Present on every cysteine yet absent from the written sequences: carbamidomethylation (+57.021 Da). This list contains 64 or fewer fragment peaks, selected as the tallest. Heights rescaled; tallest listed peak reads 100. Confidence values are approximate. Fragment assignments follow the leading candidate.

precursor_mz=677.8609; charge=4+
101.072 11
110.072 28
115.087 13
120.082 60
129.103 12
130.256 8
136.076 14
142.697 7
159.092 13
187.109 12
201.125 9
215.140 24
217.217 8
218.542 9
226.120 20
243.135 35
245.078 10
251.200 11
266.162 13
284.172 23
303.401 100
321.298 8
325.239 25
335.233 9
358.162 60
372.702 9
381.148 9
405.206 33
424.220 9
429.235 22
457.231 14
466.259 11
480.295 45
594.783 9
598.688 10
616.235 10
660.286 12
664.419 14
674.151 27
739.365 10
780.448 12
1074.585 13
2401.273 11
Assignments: imm Q 101.072, imm H 110.072, imm F 120.082, y1-H2O 129.103, a2 215.140, b2 243.135, y2-H2O 266.162, y2 284.172, b3 358.162, a4 429.235, b4 457.231, y4 480.295, y6 664.419, b7 739.365
Candidate sequences:
- LEDVPQGFSLVLAHEFFDALPVHK 90%
Modifications: none; Formula: C128H190N30O35; Error: +5.0 ppm; Explained intensity: 45%; Bonds covered: 7 of 23; Protein: Protein arginine methyltransferase NDUFAF7 homolog, mitochondrial (CG17726, Q9VGR2); Location: 208-231; Organism: Drosophila melanogaster; Observed mass: 2707.414 Da; Order not shown by the fragments: L1-E2, P5-G7, F8-D18, A19-L20, P21-V22, H23-K24

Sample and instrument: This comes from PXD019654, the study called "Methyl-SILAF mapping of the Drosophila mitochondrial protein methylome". Origin (species): Drosophila melanogaster. Enzymatic digestion was performed using trypsin. For these spectra the fragmentation method was HCD.